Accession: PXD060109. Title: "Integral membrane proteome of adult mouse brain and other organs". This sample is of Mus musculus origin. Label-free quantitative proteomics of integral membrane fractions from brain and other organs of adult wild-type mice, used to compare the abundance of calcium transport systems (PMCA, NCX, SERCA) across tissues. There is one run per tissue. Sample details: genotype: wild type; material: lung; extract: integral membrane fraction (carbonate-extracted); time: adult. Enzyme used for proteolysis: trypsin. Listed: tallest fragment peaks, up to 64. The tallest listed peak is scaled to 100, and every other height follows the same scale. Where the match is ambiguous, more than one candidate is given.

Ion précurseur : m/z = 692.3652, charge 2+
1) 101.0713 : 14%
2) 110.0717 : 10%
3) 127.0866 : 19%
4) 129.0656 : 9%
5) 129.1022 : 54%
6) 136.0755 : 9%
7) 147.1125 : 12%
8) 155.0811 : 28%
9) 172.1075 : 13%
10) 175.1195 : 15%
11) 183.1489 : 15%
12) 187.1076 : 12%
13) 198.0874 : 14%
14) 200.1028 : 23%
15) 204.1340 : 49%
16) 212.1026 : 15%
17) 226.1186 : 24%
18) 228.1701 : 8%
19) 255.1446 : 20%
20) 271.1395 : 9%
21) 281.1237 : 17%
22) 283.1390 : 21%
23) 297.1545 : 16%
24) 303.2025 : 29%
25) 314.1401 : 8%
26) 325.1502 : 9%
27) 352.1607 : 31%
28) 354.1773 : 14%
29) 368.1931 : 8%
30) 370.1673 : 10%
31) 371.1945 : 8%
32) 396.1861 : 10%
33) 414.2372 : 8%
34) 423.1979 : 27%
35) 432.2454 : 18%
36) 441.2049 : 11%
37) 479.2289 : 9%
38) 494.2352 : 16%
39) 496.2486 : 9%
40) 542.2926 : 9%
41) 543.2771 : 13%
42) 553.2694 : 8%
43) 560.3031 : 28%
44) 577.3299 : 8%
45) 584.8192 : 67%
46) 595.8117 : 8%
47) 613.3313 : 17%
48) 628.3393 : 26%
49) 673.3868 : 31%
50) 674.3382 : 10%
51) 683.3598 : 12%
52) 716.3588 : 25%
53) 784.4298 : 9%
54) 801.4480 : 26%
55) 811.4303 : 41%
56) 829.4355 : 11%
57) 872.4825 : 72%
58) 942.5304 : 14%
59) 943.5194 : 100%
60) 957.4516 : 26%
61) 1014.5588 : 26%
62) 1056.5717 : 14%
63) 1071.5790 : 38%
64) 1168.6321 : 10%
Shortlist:
#1 ASGPGAAAQIQEVK(+57.02) - 60%
#2 ASGPGAAAQIQE(+57.02)VK - 10%
Precursor neutral mass: 1382.716 Da
Fragment annotation, assuming the first:
y1	204.1340
y2	303.2025
y3	432.2454
y4	560.3031
y5	673.3868
y6	801.4480
y7	872.4825
y8	943.5194
y9	1014.5588
y10	1071.5790
y11	1168.6321
y11(2+)	584.8192
y12(2+)	613.3313
b6	441.2049
y1-NH3	187.1076
y3-H2O	414.2372
y4-H2O	542.2926
y4-NH3	543.2771
b3-H2O	198.0874
b5-H2O	352.1607
b6-H2O	423.1979
b7-H2O	494.2352
parent-H2O(2+)	683.3598
internal GP-CO	127.0866
internal GA	129.0656
internal GP	155.0811
internal AQ-CO	172.1075
internal AQ	200.1028
internal GPG	212.1026
internal PGA	226.1186
internal AAQ	271.1395
internal GPGA	283.1390
internal PGAA	297.1545
internal PGAAA	368.1931
internal IQE	371.1945
internal PGAAAQ	496.2486
imm. Q	101.0713